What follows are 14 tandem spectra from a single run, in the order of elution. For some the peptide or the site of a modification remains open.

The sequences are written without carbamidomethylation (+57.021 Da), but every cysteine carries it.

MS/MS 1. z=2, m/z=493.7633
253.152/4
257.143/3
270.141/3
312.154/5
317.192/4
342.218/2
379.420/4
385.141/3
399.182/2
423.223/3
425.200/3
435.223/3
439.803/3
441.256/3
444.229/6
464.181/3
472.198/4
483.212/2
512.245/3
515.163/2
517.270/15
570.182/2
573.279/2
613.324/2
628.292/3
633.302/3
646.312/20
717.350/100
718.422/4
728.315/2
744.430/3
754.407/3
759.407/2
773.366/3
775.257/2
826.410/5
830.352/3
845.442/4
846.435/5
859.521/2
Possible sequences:
  (+42.01)-VKAEAEAAR - fairly high, 90%
Precursor mass error: -7.3 ppm
Intensity explained: 60%
Taxon: Homo sapiens
Peak identities:
253.152/4 = b2-NH3
257.143/3 = unassigned
270.141/3 = unassigned
312.154/5 = unassigned
317.192/4 = y3
342.218/2 = unassigned
379.420/4 = unassigned
385.141/3 = unassigned
399.182/2 = unassigned
423.223/3 = y8++
425.200/3 = unassigned
435.223/3 = unassigned
439.803/3 = unassigned
441.256/3 = unassigned
444.229/6 = unassigned
464.181/3 = unassigned
472.198/4 = unassigned
483.212/2 = unassigned
512.245/3 = unassigned
515.163/2 = unassigned
517.270/15 = y5
570.182/2 = unassigned
573.279/2 = unassigned
613.324/2 = unassigned
628.292/3 = unassigned
633.302/3 = unassigned
646.312/20 = y6
717.350/100 = y7
718.422/4 = unassigned
728.315/2 = unassigned
744.430/3 = unassigned
754.407/3 = unassigned
759.407/2 = unassigned
773.366/3 = unassigned
775.257/2 = unassigned
826.410/5 = unassigned
830.352/3 = unassigned
845.442/4 = y8
846.435/5 = unassigned
859.521/2 = unassigned

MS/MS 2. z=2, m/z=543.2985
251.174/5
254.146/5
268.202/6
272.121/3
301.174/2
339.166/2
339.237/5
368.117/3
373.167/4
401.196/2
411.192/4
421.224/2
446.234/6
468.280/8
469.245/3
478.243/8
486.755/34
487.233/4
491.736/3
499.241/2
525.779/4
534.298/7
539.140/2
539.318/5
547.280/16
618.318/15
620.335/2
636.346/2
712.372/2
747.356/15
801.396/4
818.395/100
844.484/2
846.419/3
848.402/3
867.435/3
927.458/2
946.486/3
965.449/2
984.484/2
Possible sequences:
  (+26.02)-LKAEATEAAR - low, 60%
  other - low, 40%
Peak identities:
251.174/5 = b2-NH3
254.146/5 = unassigned
268.202/6 = b2
272.121/3 = internal-AEA
301.174/2 = unassigned
339.166/2 = unassigned
339.237/5 = b3
368.117/3 = unassigned
373.167/4 = internal-AEAT
401.196/2 = unassigned
411.192/4 = unassigned
421.224/2 = unassigned
446.234/6 = y4
468.280/8 = b4
469.245/3 = unassigned
478.243/8 = unassigned
486.755/34 = unassigned
487.233/4 = unassigned
491.736/3 = unassigned
499.241/2 = unassigned
525.779/4 = unassigned
534.298/7 = parent-H2O++
539.140/2 = unassigned
539.318/5 = b5
547.280/16 = y5
618.318/15 = y6
620.335/2 = unassigned
636.346/2 = unassigned
712.372/2 = unassigned
747.356/15 = y7
801.396/4 = unassigned
818.395/100 = y8
844.484/2 = unassigned
846.419/3 = unassigned
848.402/3 = unassigned
867.435/3 = unassigned
927.458/2 = unassigned
946.486/3 = y9
965.449/2 = unassigned
984.484/2 = unassigned

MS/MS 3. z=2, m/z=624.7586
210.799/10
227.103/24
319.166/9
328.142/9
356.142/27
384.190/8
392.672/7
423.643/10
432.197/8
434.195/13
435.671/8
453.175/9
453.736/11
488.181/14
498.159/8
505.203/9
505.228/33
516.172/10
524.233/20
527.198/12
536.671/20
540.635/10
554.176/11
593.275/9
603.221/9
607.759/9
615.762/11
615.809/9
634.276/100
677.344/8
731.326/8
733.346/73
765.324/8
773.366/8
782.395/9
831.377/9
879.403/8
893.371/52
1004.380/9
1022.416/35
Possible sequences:
  (+26.02)-EAECVEADSGR - fairly high, 85%
  other - very low, 15%
Precursor mass error: -4.9 ppm
Intensity explained: 59%
Peak identities:
210.799/10 = unassigned
227.103/24 = b2
319.166/9 = y3
328.142/9 = unassigned
356.142/27 = b3
384.190/8 = unassigned
392.672/7 = unassigned
423.643/10 = unassigned
432.197/8 = unassigned
434.195/13 = y4
435.671/8 = unassigned
453.175/9 = unassigned
453.736/11 = unassigned
488.181/14 = a4
498.159/8 = b4-H2O
505.203/9 = unassigned
505.228/33 = y5
516.172/10 = b4
524.233/20 = unassigned
527.198/12 = unassigned
536.671/20 = unassigned
540.635/10 = unassigned
554.176/11 = unassigned
593.275/9 = unassigned
603.221/9 = unassigned
607.759/9 = unassigned
615.762/11 = unassigned
615.809/9 = unassigned
634.276/100 = y6
677.344/8 = unassigned
731.326/8 = unassigned
733.346/73 = y7
765.324/8 = unassigned
773.366/8 = unassigned
782.395/9 = unassigned
831.377/9 = unassigned
879.403/8 = unassigned
893.371/52 = y8
1004.380/9 = unassigned
1022.416/35 = y9

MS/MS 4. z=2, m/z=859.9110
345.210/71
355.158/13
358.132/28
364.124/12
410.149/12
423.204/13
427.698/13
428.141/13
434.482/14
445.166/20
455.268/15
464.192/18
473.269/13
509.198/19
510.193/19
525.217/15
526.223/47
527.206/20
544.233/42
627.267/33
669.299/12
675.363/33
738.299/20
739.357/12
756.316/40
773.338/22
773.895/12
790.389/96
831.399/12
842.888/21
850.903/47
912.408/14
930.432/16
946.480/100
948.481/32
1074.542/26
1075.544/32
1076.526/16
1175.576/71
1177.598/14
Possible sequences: unknown

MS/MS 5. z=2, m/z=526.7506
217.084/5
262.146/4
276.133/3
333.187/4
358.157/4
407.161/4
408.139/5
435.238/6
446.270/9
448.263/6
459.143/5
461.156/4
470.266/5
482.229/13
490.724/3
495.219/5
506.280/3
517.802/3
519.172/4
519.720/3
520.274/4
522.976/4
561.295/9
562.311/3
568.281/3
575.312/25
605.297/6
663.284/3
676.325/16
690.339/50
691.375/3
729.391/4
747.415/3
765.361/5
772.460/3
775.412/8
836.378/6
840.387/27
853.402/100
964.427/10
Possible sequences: no confident match

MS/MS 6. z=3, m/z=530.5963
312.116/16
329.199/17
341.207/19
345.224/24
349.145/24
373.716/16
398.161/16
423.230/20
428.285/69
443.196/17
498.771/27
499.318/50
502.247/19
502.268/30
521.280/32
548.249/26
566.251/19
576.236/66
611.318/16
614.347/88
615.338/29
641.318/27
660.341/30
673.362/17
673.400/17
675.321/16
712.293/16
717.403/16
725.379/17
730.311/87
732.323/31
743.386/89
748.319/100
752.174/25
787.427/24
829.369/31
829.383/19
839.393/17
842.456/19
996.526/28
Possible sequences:
  (+42.01)-ETPHSPGVEDAPIAK - very low, 30%
  other - medium, 70%
Peak identities:
312.116/16 = unassigned
329.199/17 = unassigned
341.207/19 = unassigned
345.224/24 = unassigned
349.145/24 = unassigned
373.716/16 = unassigned
398.161/16 = unassigned
423.230/20 = unassigned
428.285/69 = y4
443.196/17 = unassigned
498.771/27 = y10++
499.318/50 = y5
502.247/19 = unassigned
502.268/30 = unassigned
521.280/32 = unassigned
548.249/26 = unassigned
566.251/19 = unassigned
576.236/66 = b5-H2O
611.318/16 = unassigned
614.347/88 = y6
615.338/29 = unassigned
641.318/27 = unassigned
660.341/30 = unassigned
673.362/17 = unassigned
673.400/17 = unassigned
675.321/16 = unassigned
712.293/16 = unassigned
717.403/16 = unassigned
725.379/17 = y7-H2O
730.311/87 = b7-H2O
732.323/31 = unassigned
743.386/89 = y7
748.319/100 = b7
752.174/25 = unassigned
787.427/24 = unassigned
829.369/31 = unassigned
829.383/19 = b8-H2O
839.393/17 = unassigned
842.456/19 = y8
996.526/28 = y10

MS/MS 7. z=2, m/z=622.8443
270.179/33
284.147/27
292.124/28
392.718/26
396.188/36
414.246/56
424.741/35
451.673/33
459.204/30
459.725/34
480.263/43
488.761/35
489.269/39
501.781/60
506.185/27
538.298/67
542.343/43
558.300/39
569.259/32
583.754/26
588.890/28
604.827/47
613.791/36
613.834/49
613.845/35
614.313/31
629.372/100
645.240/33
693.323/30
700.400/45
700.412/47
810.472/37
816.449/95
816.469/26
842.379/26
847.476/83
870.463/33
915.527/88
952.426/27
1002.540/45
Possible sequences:
  ELSVE(+14.02)EQIKR - very low, 15%
  ELSVEE(+14.02)QIKR - very low, 15%
  other - medium, 70%
Peak identities under the best match:
270.179/33 = unassigned
284.147/27 = unassigned
292.124/28 = unassigned
392.718/26 = unassigned
396.188/36 = unassigned
414.246/56 = unassigned
424.741/35 = unassigned
451.673/33 = unassigned
459.204/30 = unassigned
459.725/34 = unassigned
480.263/43 = unassigned
488.761/35 = unassigned
489.269/39 = unassigned
501.781/60 = y8++
506.185/27 = unassigned
538.298/67 = unassigned
542.343/43 = unassigned
558.300/39 = unassigned
569.259/32 = unassigned
583.754/26 = unassigned
588.890/28 = unassigned
604.827/47 = unassigned
613.791/36 = unassigned
613.834/49 = unassigned
613.845/35 = parent-H2O++
614.313/31 = unassigned
629.372/100 = unassigned
645.240/33 = unassigned
693.323/30 = unassigned
700.400/45 = unassigned
700.412/47 = unassigned
810.472/37 = unassigned
816.449/95 = y6
816.469/26 = unassigned
842.379/26 = unassigned
847.476/83 = unassigned
870.463/33 = unassigned
915.527/88 = y7
952.426/27 = unassigned
1002.540/45 = y8

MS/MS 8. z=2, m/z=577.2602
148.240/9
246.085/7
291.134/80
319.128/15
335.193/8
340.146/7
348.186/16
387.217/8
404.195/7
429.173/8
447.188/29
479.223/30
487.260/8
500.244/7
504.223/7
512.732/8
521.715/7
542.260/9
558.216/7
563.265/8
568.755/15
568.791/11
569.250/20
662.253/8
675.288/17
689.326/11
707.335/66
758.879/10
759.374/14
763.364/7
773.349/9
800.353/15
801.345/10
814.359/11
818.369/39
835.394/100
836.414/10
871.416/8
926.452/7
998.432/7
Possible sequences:
  (+26.02)-EYQEVMNSK - fairly high, 85%
  other - very low, 15%
Precursor mass error: -5.4 ppm
Intensity explained: 64%
Peak identities:
148.240/9 = unassigned
246.085/7 = unassigned
291.134/80 = a2
319.128/15 = b2
335.193/8 = unassigned
340.146/7 = unassigned
348.186/16 = y3
387.217/8 = unassigned
404.195/7 = unassigned
429.173/8 = b3-H2O
447.188/29 = b3
479.223/30 = y4
487.260/8 = unassigned
500.244/7 = unassigned
504.223/7 = unassigned
512.732/8 = unassigned
521.715/7 = unassigned
542.260/9 = unassigned
558.216/7 = b4-H2O
563.265/8 = unassigned
568.755/15 = parent-NH3++
568.791/11 = unassigned
569.250/20 = unassigned
662.253/8 = unassigned
675.288/17 = b5
689.326/11 = y6-H2O
707.335/66 = y6
758.879/10 = unassigned
759.374/14 = unassigned
763.364/7 = unassigned
773.349/9 = unassigned
800.353/15 = unassigned
801.345/10 = unassigned
814.359/11 = unassigned
818.369/39 = y7-NH3
835.394/100 = y7
836.414/10 = unassigned
871.416/8 = unassigned
926.452/7 = unassigned
998.432/7 = unassigned

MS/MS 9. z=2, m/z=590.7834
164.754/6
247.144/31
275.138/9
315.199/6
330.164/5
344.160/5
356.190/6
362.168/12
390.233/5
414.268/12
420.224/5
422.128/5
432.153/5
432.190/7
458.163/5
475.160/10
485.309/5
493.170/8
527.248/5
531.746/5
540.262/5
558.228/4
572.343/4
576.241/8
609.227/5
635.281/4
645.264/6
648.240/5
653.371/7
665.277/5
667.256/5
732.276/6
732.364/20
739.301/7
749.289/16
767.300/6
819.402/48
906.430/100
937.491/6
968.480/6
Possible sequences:
  (+26.02)-TFSSCSAVAPK - fairly high, 85%
  other - very low, 15%
Precursor mass error: -6.1 ppm
Intensity explained: 68%
Peak identities:
164.754/6 = unassigned
247.144/31 = a2
275.138/9 = b2
315.199/6 = y3
330.164/5 = unassigned
344.160/5 = b3-H2O
356.190/6 = unassigned
362.168/12 = b3
390.233/5 = unassigned
414.268/12 = y4
420.224/5 = unassigned
422.128/5 = unassigned
432.153/5 = unassigned
432.190/7 = unassigned
458.163/5 = unassigned
475.160/10 = unassigned
485.309/5 = y5
493.170/8 = unassigned
527.248/5 = y10++
531.746/5 = unassigned
540.262/5 = unassigned
558.228/4 = unassigned
572.343/4 = y6
576.241/8 = unassigned
609.227/5 = b5
635.281/4 = unassigned
645.264/6 = unassigned
648.240/5 = unassigned
653.371/7 = unassigned
665.277/5 = unassigned
667.256/5 = unassigned
732.276/6 = unassigned
732.364/20 = y7
739.301/7 = a7
749.289/16 = b7-H2O
767.300/6 = b7
819.402/48 = y8
906.430/100 = y9
937.491/6 = unassigned
968.480/6 = unassigned

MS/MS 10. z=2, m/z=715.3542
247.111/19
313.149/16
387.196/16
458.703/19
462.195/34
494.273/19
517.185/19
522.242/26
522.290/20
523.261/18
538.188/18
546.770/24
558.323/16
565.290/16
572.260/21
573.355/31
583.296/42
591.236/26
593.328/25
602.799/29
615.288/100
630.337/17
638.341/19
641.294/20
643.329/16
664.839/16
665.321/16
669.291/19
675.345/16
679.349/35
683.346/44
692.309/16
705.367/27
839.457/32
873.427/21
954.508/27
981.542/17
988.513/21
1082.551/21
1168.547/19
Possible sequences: not identified

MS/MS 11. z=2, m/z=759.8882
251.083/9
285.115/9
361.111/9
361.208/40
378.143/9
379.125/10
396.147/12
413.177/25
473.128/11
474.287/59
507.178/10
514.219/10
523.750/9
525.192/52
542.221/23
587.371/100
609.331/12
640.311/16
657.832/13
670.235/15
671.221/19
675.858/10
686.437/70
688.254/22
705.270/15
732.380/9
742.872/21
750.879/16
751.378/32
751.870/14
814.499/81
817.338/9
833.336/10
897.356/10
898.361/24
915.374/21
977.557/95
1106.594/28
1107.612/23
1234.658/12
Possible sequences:
  (+42.01)-QNQEYQVLLDVK - fairly high, 85%
  other - very low, 15%
Precursor mass error: -7.1 ppm
Intensity explained: 75%
Peak identities:
251.083/9 = unassigned
285.115/9 = b2
361.111/9 = unassigned
361.208/40 = y3
378.143/9 = unassigned
379.125/10 = unassigned
396.147/12 = b3-NH3
413.177/25 = b3
473.128/11 = unassigned
474.287/59 = y4
507.178/10 = unassigned
514.219/10 = a4
523.750/9 = unassigned
525.192/52 = b4-NH3
542.221/23 = b4
587.371/100 = y5
609.331/12 = y10-NH3++
640.311/16 = unassigned
657.832/13 = unassigned
670.235/15 = unassigned
671.221/19 = unassigned
675.858/10 = unassigned
686.437/70 = y6
688.254/22 = b5-NH3
705.270/15 = b5
732.380/9 = unassigned
742.872/21 = unassigned
750.879/16 = parent-H2O++
751.378/32 = parent-NH3++
751.870/14 = unassigned
814.499/81 = y7
817.338/9 = unassigned
833.336/10 = b6
897.356/10 = unassigned
898.361/24 = unassigned
915.374/21 = b7-NH3
977.557/95 = y8
1106.594/28 = y9
1107.612/23 = unassigned
1234.658/12 = y10

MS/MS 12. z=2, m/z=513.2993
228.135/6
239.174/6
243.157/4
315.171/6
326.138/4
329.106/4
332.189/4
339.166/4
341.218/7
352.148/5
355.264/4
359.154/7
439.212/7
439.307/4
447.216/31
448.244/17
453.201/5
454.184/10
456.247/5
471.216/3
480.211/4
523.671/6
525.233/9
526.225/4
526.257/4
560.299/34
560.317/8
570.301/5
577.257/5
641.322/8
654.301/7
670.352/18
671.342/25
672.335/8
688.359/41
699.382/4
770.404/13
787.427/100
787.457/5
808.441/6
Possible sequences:
  (+26.02)-LVVQIDNAK - fairly high, 85%
  other - very low, 15%
Precursor mass error: -7.5 ppm
Intensity explained: 65%
Peak identities:
228.135/6 = internal-VQ
239.174/6 = b2
243.157/4 = unassigned
315.171/6 = unassigned
326.138/4 = unassigned
329.106/4 = unassigned
332.189/4 = y3
339.166/4 = unassigned
341.218/7 = internal-VQI
352.148/5 = unassigned
355.264/4 = unassigned
359.154/7 = unassigned
439.212/7 = unassigned
439.307/4 = unassigned
447.216/31 = y4
448.244/17 = unassigned
453.201/5 = unassigned
454.184/10 = unassigned
456.247/5 = unassigned
471.216/3 = internal-QIDN
480.211/4 = unassigned
523.671/6 = unassigned
525.233/9 = unassigned
526.225/4 = unassigned
526.257/4 = unassigned
560.299/34 = y5
560.317/8 = unassigned
570.301/5 = unassigned
577.257/5 = unassigned
641.322/8 = unassigned
654.301/7 = unassigned
670.352/18 = y6-H2O
671.342/25 = y6-NH3
672.335/8 = unassigned
688.359/41 = y6
699.382/4 = unassigned
770.404/13 = y7-NH3
787.427/100 = y7
787.457/5 = unassigned
808.441/6 = b7

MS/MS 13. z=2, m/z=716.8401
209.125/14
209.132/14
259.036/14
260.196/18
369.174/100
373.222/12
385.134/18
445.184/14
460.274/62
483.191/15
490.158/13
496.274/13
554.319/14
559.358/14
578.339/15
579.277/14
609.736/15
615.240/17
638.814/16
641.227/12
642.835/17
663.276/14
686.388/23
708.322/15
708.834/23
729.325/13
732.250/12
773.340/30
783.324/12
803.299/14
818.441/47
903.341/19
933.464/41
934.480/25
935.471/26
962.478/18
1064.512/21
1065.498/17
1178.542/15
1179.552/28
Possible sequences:
  (+26.02)-DLNMDCVVAEIK - fairly high, 85%
  other - very low, 15%
Precursor mass error: -5.7 ppm
Intensity explained: 41%
Peak identities:
209.125/14 = unassigned
209.132/14 = unassigned
259.036/14 = unassigned
260.196/18 = y2
369.174/100 = b3
373.222/12 = unassigned
385.134/18 = unassigned
445.184/14 = unassigned
460.274/62 = y4
483.191/15 = b4-NH3
490.158/13 = unassigned
496.274/13 = unassigned
554.319/14 = unassigned
559.358/14 = unassigned
578.339/15 = unassigned
579.277/14 = unassigned
609.736/15 = unassigned
615.240/17 = b5
638.814/16 = unassigned
641.227/12 = unassigned
642.835/17 = unassigned
663.276/14 = unassigned
686.388/23 = unassigned
708.322/15 = parent-NH3++
708.834/23 = unassigned
729.325/13 = unassigned
732.250/12 = unassigned
773.340/30 = unassigned
783.324/12 = unassigned
803.299/14 = unassigned
818.441/47 = y7
903.341/19 = unassigned
933.464/41 = y8
934.480/25 = unassigned
935.471/26 = unassigned
962.478/18 = unassigned
1064.512/21 = y9
1065.498/17 = unassigned
1178.542/15 = y10
1179.552/28 = unassigned

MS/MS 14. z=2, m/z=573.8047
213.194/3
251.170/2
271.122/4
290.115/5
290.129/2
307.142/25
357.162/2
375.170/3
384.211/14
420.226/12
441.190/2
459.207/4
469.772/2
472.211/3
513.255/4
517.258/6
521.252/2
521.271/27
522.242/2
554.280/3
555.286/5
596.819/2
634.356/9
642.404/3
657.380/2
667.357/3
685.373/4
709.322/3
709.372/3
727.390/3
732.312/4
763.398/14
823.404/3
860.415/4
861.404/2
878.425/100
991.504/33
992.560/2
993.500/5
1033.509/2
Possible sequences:
  (+42.01)-ILDELTLCK - fairly high, 85%
  other - very low, 15%
Precursor mass error: -4.7 ppm
Intensity explained: 78%
Peak identities:
213.194/3 = unassigned
251.170/2 = unassigned
271.122/4 = unassigned
290.115/5 = y2-NH3
290.129/2 = unassigned
307.142/25 = y2
357.162/2 = unassigned
375.170/3 = internal-TLC
384.211/14 = b3
420.226/12 = y3
441.190/2 = unassigned
459.207/4 = internal-DELT
469.772/2 = unassigned
472.211/3 = unassigned
513.255/4 = b4
517.258/6 = unassigned
521.252/2 = unassigned
521.271/27 = y4
522.242/2 = unassigned
554.280/3 = unassigned
555.286/5 = unassigned
596.819/2 = unassigned
634.356/9 = y5
642.404/3 = unassigned
657.380/2 = unassigned
667.357/3 = unassigned
685.373/4 = unassigned
709.322/3 = unassigned
709.372/3 = b6-H2O
727.390/3 = b6
732.312/4 = unassigned
763.398/14 = y6
823.404/3 = unassigned
860.415/4 = y7-H2O
861.404/2 = y7-NH3
878.425/100 = y7
991.504/33 = y8
992.560/2 = unassigned
993.500/5 = unassigned
1033.509/2 = unassigned

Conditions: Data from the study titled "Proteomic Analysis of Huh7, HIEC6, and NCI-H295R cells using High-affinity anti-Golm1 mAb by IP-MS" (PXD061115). Material from Homo sapiens was analysed. Sample conditions: strain: HIEC-6; treatment: control IgG pull-down; extract: immunoprecipitation. Enzymatic digestion was performed using trypsin. Acquired on Bruker Daltonics timsTOF series.